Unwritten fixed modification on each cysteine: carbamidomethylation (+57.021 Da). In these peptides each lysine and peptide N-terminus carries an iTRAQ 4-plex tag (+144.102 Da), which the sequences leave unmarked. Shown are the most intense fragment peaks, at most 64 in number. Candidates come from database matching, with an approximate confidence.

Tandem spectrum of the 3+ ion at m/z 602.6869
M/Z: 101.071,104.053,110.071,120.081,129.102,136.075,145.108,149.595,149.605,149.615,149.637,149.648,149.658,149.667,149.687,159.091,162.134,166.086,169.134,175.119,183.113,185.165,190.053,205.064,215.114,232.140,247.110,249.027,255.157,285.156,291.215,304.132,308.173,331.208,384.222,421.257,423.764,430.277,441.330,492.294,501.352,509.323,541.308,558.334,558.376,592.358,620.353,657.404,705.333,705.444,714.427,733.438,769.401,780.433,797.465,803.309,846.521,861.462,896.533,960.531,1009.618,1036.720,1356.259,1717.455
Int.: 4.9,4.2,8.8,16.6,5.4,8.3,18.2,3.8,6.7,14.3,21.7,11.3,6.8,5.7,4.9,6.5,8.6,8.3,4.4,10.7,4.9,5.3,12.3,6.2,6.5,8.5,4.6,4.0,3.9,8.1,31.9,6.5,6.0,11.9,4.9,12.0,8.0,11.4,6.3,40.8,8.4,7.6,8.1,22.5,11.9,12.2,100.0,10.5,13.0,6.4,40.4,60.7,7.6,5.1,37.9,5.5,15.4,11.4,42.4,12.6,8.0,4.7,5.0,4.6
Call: YLAQIIVM(+15.99)GVQVVGR
Match confidence: 0.99
Mods: oxidation on M8
Error: +1.9 ppm
Explained intensity: 66%
Bonds covered: 14 of 14
Residues whose order the peaks leave open: none
Matched peaks:
  101.071 imm(Q)
  104.053 imm(M)
  136.075 imm(Y)
  145.108 whole tag
  175.119 y1
  205.064 internal M(+15.99)G
  215.114 y2-NH3
  232.140 y2
  247.110 internal VM(+15.99)
  285.156 internal GVQ
  304.132 internal VM(+15.99)G
  308.173 b1
  331.208 y3
  384.222 internal GVQV
  421.257 b2
  430.277 y4
  492.294 b3
  541.308 y5-NH3
  558.334 y5
  592.358 a4
  620.353 b4
  657.404 y6
  705.444 a5
  714.427 y7
  733.438 b5
  797.465 y8-CH4SO
  846.521 b6
  861.462 y8
  896.533 y9-CH4SO
  960.531 y9
  1009.618 y10-CH4SO

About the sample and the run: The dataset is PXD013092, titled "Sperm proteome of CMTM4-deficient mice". This sample is of Mus musculus origin. The sample: material: sperm; itraq mix: Cmtm4 knockout and wild type. The peptides result from digestion with trypsin. MS instrument: Q Exactive.